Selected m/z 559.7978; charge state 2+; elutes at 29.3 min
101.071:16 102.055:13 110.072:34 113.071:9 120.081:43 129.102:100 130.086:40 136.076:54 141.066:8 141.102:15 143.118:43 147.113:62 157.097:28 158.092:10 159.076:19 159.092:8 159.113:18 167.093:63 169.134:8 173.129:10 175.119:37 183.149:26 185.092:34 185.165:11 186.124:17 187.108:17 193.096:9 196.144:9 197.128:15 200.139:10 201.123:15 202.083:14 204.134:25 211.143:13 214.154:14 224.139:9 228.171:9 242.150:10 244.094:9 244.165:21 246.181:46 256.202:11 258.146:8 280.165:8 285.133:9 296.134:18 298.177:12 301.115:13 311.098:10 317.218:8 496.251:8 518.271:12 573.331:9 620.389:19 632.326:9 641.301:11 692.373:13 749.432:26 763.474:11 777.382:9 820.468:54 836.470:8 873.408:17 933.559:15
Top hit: (+57.02)-HTLSYVDVK (prob. 30%) or H(+57.02)TLSYVDVK (prob. 25%)
Observed mass: 1117.581 Da
Assignments (first sequence):
101.071 16 unassigned
102.055 13 unassigned
110.072 34 imm(H)
113.071 9 unassigned
120.081 43 unassigned
129.102 100 y1-18
130.086 40 y1-17
136.076 54 imm(Y)
141.066 8 unassigned
141.102 15 unassigned
143.118 43 unassigned
147.113 62 y1
157.097 28 unassigned
158.092 10 unassigned
159.076 19 unassigned
159.092 8 unassigned
159.113 18 unassigned
167.093 63 a1
169.134 8 unassigned
173.129 10 unassigned
175.119 37 unassigned
183.149 26 unassigned
185.092 34 unassigned
185.165 11 unassigned
186.124 17 unassigned
187.108 17 unassigned
193.096 9 unassigned
196.144 9 unassigned
197.128 15 unassigned
200.139 10 unassigned
201.123 15 unassigned
202.083 14 unassigned
204.134 25 unassigned
211.143 13 unassigned
214.154 14 unassigned
224.139 9 unassigned
228.171 9 y2-18
242.150 10 unassigned
244.094 9 unassigned
244.165 21 unassigned
246.181 46 y2
256.202 11 unassigned
258.146 8 unassigned
280.165 8 unassigned
285.133 9 unassigned
296.134 18 b2
298.177 12 unassigned
301.115 13 unassigned
311.098 10 unassigned
317.218 8 unassigned
496.251 8 b4
518.271 12 unassigned
573.331 9 unassigned
620.389 19 unassigned
632.326 9 unassigned
641.301 11 b5-18
692.373 13 unassigned
749.432 26 unassigned
763.474 11 unassigned
777.382 9 unassigned
820.468 54 unassigned
836.470 8 unassigned
873.408 17 b7
933.559 15 unassigned

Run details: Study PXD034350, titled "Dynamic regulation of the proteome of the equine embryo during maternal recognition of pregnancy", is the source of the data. The sample was prepared from Equus caballus. The sample: material: embryo (conceptus). Proteolytic enzyme: trypsin. The peptide ions were fragmented by HCD; the mass spectrometer was Q Exactive HF.